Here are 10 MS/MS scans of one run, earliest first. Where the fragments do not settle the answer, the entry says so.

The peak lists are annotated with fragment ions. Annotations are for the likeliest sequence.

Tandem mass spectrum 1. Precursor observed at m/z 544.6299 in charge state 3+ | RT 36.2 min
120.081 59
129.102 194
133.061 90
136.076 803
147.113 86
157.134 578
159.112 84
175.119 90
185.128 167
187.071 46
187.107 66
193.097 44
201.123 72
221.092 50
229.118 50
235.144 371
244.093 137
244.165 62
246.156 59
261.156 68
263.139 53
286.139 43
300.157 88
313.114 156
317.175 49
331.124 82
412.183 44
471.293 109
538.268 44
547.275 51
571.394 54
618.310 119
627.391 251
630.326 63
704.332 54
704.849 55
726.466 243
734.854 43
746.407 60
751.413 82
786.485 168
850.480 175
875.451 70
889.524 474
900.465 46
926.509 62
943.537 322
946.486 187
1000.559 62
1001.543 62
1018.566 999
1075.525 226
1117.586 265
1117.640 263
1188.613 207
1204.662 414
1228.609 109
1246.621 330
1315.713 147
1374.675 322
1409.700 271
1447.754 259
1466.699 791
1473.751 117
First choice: unidentified

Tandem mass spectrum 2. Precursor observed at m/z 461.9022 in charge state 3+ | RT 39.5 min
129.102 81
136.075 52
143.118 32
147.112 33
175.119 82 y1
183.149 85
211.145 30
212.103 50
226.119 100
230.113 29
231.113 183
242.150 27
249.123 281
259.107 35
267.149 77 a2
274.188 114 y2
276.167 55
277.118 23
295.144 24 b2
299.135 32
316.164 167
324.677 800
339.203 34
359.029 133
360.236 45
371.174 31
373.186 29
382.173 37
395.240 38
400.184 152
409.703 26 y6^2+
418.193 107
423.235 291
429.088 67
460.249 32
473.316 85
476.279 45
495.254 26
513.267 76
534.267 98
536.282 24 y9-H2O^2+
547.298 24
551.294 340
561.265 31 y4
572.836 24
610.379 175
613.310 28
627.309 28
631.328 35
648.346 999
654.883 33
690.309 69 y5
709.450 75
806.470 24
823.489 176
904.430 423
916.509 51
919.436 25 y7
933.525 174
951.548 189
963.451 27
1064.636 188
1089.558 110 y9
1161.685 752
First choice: FFGLTKED(+57.02)DVR
Posterior probability: 0.20
Runners-up: FFGLTKEDD(+57.02)VR - 0.20; none of these - 0.60

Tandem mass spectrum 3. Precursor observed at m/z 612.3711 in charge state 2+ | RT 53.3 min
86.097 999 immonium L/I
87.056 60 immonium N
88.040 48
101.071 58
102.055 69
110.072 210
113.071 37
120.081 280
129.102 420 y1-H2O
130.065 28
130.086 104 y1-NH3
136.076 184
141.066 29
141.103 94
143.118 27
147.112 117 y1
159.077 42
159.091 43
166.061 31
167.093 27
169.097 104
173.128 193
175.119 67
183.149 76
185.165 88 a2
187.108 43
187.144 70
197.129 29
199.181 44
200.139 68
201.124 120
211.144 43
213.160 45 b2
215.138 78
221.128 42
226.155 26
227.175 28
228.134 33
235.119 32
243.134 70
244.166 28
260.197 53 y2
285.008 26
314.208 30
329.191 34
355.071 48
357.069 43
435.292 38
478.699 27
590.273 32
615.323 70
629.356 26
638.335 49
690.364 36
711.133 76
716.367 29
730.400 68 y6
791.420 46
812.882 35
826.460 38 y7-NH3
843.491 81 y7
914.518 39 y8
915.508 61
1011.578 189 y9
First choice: VLPAIGNE(+57.02)ILK
Posterior probability: 0.70
Runners-up: none of these - 0.30

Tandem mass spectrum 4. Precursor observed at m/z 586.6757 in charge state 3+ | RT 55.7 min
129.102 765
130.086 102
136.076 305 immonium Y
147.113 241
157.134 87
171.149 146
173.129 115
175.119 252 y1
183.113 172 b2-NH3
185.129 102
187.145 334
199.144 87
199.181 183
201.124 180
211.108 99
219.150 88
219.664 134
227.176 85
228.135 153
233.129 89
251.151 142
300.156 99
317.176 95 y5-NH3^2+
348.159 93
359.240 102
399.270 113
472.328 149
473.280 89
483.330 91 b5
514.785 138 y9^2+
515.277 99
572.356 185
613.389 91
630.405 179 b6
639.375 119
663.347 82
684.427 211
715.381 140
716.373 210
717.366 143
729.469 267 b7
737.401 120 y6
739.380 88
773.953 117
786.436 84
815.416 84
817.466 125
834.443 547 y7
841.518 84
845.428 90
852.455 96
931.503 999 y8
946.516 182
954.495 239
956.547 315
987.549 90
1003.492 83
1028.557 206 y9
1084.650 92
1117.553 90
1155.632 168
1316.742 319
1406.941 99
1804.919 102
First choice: KALAVFVPPPSLQAYR as its M+1 isotope
Posterior probability: 0.90
Species: Candida albicans

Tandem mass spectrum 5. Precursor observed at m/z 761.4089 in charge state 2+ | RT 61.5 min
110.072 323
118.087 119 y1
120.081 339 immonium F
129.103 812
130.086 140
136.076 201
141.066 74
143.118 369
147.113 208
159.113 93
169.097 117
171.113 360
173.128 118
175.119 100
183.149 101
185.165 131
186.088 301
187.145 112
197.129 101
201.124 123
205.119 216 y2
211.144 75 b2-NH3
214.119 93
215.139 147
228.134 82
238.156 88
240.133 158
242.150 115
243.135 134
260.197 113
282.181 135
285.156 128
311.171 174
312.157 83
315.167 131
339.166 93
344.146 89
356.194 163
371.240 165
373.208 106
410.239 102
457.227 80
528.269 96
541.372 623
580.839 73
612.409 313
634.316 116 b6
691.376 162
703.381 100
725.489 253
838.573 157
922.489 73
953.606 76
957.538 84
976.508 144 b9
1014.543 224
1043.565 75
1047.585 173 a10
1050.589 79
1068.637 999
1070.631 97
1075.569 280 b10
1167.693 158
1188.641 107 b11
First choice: KVS(+27.99)SGFKDVVLESV
Posterior probability: 0.20
Runners-up: KVSS(+27.99)GFKDVVLESV - 0.20; none of these - 0.60

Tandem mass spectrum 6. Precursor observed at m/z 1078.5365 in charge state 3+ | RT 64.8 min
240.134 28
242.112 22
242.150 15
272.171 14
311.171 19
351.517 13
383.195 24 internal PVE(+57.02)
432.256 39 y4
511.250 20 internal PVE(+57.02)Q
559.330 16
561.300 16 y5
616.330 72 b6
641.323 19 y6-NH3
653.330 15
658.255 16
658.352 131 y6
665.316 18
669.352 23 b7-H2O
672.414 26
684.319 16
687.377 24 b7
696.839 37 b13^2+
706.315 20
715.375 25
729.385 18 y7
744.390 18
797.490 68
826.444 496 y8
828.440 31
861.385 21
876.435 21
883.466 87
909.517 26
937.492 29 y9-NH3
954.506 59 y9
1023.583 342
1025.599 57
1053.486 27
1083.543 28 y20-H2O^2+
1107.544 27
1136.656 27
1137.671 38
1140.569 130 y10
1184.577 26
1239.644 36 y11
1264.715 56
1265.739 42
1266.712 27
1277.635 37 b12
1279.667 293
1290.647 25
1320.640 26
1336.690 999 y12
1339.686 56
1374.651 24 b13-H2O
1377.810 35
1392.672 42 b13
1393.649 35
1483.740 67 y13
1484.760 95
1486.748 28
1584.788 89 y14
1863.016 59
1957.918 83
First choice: TKASEVASFEQVDVSATFPVE(+57.02)QPAPESGLR
Posterior probability: 0.70
Runners-up: none of these - 0.30

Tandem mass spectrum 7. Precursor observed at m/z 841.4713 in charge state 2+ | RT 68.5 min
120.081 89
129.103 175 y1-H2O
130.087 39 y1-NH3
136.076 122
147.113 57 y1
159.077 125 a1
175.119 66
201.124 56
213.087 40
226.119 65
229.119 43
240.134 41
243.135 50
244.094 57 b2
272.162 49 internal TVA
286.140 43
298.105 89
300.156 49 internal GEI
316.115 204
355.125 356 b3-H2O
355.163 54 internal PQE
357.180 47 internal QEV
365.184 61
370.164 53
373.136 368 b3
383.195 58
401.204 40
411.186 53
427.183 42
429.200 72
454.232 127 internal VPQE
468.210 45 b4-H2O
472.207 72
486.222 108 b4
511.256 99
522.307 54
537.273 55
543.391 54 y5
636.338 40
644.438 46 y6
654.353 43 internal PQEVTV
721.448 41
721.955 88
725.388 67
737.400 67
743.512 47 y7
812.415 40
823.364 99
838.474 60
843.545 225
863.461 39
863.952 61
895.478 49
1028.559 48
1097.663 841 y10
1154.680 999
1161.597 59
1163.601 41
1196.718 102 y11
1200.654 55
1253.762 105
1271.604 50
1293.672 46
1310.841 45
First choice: (+57.02)-EGEIVPQEVTVALLK
Posterior probability: 0.40
Runners-up: E(+57.02)GEIVPQEVTVALLK - 0.30; none of these - 0.30

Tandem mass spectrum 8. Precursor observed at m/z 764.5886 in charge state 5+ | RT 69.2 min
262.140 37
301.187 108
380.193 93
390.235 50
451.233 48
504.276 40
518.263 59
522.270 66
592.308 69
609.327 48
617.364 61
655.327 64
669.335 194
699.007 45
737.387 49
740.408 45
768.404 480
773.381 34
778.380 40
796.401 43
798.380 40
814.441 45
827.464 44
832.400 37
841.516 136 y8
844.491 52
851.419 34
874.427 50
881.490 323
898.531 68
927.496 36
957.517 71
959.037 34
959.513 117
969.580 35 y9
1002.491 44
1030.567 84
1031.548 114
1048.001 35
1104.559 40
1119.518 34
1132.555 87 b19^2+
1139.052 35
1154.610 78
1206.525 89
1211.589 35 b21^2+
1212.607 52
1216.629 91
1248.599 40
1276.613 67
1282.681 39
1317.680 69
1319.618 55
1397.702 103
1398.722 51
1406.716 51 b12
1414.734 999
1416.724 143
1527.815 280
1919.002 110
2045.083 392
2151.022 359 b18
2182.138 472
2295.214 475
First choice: SSTFHSNLKFEKPVNFDD(+57.02)ISAEIGEQGVQVTLPK
Posterior probability: 0.15
Runners-up: SSTFHSNLKFEKPVNFD(+57.02)DISAEIGEQGVQVTLPK - 0.15; none of these - 0.70

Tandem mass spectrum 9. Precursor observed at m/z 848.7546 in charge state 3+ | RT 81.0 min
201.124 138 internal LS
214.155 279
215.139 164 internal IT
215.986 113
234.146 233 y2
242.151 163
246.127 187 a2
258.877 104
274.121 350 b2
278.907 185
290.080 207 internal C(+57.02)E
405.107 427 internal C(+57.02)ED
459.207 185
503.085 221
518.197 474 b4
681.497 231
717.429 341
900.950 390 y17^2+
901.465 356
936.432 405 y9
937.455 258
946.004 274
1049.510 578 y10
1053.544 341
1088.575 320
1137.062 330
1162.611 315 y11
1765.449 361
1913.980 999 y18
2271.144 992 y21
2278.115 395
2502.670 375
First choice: IC(+57.02)EDILSVLSDHLITS(+27.99)AQTGESK
Posterior probability: 0.15
Runners-up: IC(+57.02)EDILSVLSDHLITSAQT(+27.99)GESK - 0.10; IC(+57.02)EDILSVLSDHLIT(+27.99)SAQTGESK - 0.10; none of these - 0.65

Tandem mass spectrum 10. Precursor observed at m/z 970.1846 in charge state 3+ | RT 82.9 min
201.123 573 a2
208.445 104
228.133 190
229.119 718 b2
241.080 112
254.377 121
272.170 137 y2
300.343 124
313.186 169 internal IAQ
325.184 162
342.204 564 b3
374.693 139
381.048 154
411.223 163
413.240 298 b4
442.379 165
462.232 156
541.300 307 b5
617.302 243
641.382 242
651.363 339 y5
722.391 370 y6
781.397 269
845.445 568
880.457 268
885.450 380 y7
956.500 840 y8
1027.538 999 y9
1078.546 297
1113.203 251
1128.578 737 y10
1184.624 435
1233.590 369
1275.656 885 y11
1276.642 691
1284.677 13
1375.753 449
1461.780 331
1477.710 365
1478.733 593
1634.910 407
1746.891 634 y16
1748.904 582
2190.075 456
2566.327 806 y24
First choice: DIIAQIVSAHITGDVVFTAAYAHELPR as its M+1 isotope
Posterior probability: 0.99
Species: Candida albicans

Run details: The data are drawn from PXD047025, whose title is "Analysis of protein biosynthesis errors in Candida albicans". The analysed material came from Candida albicans. Recorded for this sample: strain: T0; genotype: wild type; material: cells; medium: YPD; time: exponential phase (OD 1.0-1.5). The sample was digested using trypsin. Instrument = Q Exactive.